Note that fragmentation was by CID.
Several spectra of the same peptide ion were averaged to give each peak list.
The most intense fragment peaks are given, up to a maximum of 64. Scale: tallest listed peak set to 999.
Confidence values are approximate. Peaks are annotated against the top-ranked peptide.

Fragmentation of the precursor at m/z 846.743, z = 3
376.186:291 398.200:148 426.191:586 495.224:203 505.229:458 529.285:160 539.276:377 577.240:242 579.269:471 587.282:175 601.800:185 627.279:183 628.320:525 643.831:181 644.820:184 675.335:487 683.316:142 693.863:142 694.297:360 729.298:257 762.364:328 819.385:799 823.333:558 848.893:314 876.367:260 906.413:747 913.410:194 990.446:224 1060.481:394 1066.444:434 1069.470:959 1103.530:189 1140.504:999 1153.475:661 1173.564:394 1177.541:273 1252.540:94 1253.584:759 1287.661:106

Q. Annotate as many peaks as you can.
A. 376.19 y3, 505.23 y4, 577.24 y11 2+, 675.34 y6, 683.32 y13 2+, 762.36 y7, 819.39 y8, 906.41 y9, 913.41 b9, 1060.48 b10, 1066.44 y10, 1153.48 y11, 1173.56 b11, 1177.54 y22 2+, 1252.54 y12

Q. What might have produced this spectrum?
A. ALPTGQETDFILVSC(+57.02)SGSGIESNR
Match confidence: 0.99
Other possibilities: none

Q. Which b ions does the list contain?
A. b9, b10 and b11.

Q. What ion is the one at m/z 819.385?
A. The signal at m/z 819.385 is annotated y8: the last 8 residues (GSGIESNR), charge 1+.